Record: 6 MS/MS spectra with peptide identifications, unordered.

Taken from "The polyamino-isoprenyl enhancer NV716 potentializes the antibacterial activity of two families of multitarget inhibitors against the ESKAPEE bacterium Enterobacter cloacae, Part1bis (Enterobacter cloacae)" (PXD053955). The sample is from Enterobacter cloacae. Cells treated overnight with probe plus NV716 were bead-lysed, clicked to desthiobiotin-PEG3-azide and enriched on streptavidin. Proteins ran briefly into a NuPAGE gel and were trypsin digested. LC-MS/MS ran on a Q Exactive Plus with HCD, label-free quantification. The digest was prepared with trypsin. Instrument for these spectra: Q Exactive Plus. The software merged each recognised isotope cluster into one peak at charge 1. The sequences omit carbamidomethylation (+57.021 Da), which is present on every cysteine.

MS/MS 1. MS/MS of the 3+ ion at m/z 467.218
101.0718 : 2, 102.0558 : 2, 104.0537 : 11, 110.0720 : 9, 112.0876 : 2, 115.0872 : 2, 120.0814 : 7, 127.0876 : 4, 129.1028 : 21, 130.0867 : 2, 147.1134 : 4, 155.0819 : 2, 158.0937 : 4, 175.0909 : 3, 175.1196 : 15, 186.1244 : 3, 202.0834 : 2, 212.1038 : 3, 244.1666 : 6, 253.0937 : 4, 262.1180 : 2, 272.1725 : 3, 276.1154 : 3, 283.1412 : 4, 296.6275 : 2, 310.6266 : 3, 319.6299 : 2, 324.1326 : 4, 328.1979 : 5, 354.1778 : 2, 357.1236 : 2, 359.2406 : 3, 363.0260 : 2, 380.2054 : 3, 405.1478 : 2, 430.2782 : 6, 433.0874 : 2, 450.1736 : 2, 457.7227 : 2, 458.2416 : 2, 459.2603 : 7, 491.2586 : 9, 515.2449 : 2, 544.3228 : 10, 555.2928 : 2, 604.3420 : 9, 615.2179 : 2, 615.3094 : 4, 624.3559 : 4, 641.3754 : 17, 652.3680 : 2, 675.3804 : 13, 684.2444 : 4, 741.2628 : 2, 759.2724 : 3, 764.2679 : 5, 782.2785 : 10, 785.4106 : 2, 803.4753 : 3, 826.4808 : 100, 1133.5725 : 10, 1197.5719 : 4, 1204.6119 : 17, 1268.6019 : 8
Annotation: [(175.12, "y1 +R"), (359.24, "y3 +AL"), (430.28, "y4 +A"), (544.32, "y5 +N"), (641.38, "y6 +P"), (324.13, "b3 +DAH"), (615.22, "b6 +SGM[Oxidation]"), (759.27, "b8 +SG"), (158.09, "y1-NH3"), (624.36, "y6-NH3"), (450.17, "b5-H2O"), (684.24, "b7-H2O"), (741.26, "b8-H2O"), (283.14, "int. PNA"), (354.18, "int. PNAA"), (104.05, "M immonium"), (110.07, "H immonium"), (112.09, "R-NH3 immonium")]
Peptide: DAHSGM[Oxidation]SGPNAALR
Assignment confidence: high, 99%
Formula: C55H90N20O21S
Source protein: L-lactate dehydrogenase (lldD, A0AAW6NQL8)
Protein positions: 167-180

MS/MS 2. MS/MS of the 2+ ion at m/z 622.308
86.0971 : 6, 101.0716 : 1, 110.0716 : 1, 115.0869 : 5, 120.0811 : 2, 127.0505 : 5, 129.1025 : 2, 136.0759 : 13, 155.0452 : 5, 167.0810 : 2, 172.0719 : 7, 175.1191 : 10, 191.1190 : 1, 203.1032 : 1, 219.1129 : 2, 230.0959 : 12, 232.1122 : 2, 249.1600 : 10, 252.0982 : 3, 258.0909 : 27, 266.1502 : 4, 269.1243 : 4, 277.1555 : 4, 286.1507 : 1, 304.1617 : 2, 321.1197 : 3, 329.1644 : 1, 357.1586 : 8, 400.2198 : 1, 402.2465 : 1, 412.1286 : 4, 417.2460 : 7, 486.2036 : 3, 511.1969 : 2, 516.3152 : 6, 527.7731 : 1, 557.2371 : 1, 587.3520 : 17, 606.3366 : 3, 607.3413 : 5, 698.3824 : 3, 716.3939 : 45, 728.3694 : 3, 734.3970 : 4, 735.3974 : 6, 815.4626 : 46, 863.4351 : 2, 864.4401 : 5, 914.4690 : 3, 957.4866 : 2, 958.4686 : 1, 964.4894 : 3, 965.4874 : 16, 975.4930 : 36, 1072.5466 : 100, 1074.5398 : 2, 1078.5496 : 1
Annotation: [(175.12, "y1 +R"), (304.16, "y2 +E"), (417.25, "y3 +L"), (516.32, "y4 +V"), (587.35, "y5 +A"), (716.39, "y6 +E"), (815.46, "y7 +V"), (975.49, "y8 +C"), (1072.55, "y9 +P"), (172.07, "b2 +GN"), (269.12, "b3 +P"), (286.15, "y2-H2O"), (400.22, "y3-NH3"), (698.38, "y6-H2O"), (957.49, "y8-H2O"), (958.47, "y8-NH3"), (527.77, "y9-H2O++"), (155.05, "b2-NH3"), (252.10, "b3-NH3"), (412.13, "b4-NH3"), (511.20, "b5-NH3"), (230.10, "int. PC-CO"), (258.09, "int. PC"), (357.16, "int. PCV"), (486.20, "int. PCVE"), (557.24, "int. PCVEA"), (86.10, "L/I immonium")]
Peptide: GNPCVEAVLER
Assignment confidence: high, 99%
Formula: C51H86N16O18S

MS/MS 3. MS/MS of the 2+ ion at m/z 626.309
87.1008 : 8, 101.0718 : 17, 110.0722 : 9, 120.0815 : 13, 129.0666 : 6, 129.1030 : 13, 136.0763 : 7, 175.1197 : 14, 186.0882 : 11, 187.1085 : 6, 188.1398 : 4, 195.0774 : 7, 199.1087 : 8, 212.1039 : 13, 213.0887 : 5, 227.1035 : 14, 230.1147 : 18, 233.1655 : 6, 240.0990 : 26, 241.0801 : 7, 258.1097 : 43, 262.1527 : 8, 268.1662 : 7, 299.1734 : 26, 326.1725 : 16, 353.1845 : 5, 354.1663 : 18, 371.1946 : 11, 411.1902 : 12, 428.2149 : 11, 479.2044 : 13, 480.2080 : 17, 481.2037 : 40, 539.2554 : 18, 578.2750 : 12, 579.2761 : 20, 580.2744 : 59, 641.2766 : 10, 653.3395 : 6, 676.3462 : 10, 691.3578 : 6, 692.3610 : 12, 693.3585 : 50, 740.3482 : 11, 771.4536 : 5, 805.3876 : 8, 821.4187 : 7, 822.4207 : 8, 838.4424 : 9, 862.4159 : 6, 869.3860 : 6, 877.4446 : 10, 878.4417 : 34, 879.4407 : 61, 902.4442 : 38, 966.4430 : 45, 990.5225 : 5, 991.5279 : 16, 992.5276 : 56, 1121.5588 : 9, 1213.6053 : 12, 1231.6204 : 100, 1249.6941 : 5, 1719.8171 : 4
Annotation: [(175.12, "y1 +R"), (641.28, "y5"), (740.35, "y6 +V"), (869.39, "y7 +E"), (966.44, "y8 +P"), (187.11, "b2 +VS"), (676.35, "y6-CH4SO"), (805.39, "y7-CH4SO"), (902.44, "y8-CH4SO"), (268.17, "b3-H2O")]
Peptide: VSVPEVTAM[Oxidation]M[Oxidation]R
Assignment confidence: fairly high, 90%
Formula: C51H90N14O18S2

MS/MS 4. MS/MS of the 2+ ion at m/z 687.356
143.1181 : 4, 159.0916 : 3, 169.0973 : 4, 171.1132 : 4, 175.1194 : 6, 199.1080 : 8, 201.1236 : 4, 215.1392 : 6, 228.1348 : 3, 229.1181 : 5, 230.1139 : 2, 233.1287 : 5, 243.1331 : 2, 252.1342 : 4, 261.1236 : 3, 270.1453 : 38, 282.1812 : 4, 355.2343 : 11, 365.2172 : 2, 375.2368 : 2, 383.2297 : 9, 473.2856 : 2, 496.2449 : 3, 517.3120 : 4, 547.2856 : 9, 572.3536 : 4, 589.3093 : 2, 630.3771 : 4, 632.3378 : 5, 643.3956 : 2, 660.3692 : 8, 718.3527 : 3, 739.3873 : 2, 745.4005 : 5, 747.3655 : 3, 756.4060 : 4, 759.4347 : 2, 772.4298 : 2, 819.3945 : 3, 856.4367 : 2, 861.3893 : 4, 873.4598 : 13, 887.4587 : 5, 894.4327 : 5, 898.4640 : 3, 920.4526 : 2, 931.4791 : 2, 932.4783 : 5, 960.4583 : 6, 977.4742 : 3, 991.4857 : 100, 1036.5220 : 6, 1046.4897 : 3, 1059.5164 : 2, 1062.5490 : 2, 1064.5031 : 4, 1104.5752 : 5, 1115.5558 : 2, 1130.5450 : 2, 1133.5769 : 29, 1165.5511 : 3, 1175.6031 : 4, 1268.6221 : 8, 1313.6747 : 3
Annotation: [(175.12, "y1 +R"), (517.31, "y5"), (632.34, "y6 +D"), (747.37, "y7 +D"), (894.43, "y8 +F"), (991.49, "y9 +P"), (496.24, "y9++"), (1104.58, "y10 +I"), (1175.60, "y11 +A"), (199.11, "b2 +TP"), (270.15, "b3 +A"), (383.23, "b4 +I"), (252.13, "b3-H2O"), (365.22, "b4-H2O"), (171.11, "a2"), (355.23, "a4"), (169.10, "int. PA"), (201.12, "int. LS"), (229.12, "int. DL"), (230.11, "int. SAA"), (282.18, "int. PAI")]
Peptide: TPAIPFDDLSAAR
Assignment confidence: high, 99%
Formula: C61H96N16O20

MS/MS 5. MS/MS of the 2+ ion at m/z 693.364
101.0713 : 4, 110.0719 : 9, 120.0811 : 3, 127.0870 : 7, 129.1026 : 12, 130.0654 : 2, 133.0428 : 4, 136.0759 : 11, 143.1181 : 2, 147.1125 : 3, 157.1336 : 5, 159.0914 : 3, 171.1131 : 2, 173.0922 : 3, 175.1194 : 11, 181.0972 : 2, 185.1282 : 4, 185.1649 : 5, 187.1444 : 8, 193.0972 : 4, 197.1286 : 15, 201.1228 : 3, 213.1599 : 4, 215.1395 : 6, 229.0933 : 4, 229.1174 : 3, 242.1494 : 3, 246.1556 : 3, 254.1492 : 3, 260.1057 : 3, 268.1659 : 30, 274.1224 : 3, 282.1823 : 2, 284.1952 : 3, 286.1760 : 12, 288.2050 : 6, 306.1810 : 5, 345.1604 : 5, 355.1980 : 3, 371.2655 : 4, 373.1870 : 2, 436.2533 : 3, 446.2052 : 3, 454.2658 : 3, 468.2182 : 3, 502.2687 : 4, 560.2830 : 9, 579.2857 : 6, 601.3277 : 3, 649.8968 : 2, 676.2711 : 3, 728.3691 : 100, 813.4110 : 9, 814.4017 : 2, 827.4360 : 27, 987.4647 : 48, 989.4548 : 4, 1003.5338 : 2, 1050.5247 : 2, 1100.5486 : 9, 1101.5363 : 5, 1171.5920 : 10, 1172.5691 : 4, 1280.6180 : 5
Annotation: [(175.12, "y1 +R"), (246.16, "y2 +A"), (502.27, "y4 +QQ"), (728.37, "y6 +PE"), (827.44, "y7 +V"), (987.46, "y8 +C"), (1100.55, "y9 +L"), (1171.59, "y10 +A"), (215.14, "b2 +IT"), (286.18, "b3 +A"), (197.13, "b2-H2O"), (268.17, "b3-H2O"), (187.14, "a2"), (157.13, "int. AL-CO"), (173.09, "int. TA"), (185.13, "int. AL"), (260.11, "int. CV"), (274.12, "int. LC"), (345.16, "int. ALC"), (373.19, "int. LCV"), (446.21, "int. TALC"), (101.07, "Q immonium"), (133.04, "C(cam) immonium")]
Peptide: ITALCVPEQQAR
Assignment confidence: high, 99%
Formula: C58H100N18O19S
Source protein: Leucyl aminopeptidase family protein (HWQ14_11430, A0A7H8UKQ6)
Protein positions: 132-143

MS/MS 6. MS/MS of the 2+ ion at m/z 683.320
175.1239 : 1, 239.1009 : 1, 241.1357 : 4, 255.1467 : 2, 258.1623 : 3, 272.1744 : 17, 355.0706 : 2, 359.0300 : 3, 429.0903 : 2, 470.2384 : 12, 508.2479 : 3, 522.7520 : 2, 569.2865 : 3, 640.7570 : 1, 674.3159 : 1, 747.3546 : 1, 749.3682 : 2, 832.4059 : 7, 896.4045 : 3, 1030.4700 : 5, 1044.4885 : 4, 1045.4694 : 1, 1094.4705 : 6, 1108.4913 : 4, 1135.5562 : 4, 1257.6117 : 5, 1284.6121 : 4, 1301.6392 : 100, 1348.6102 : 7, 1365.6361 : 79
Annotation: [(272.17, "y2 +PR"), (749.37, "y6"), (896.40, "y7 +M[Oxidation]"), (1108.49, "y9 +PD"), (470.24, "b4"), (1094.47, "b9"), (255.15, "y2-NH3"), (832.41, "y7-CH4SO"), (1044.49, "y9-CH4SO"), (1030.47, "b9-CH4SO"), (674.32, "precursor-H2O++"), (1365.64, "precursor")]
Peptide: TRPDM[Oxidation]PNHEPR
Assignment confidence: fairly high, 90%
Formula: C55H88N20O19S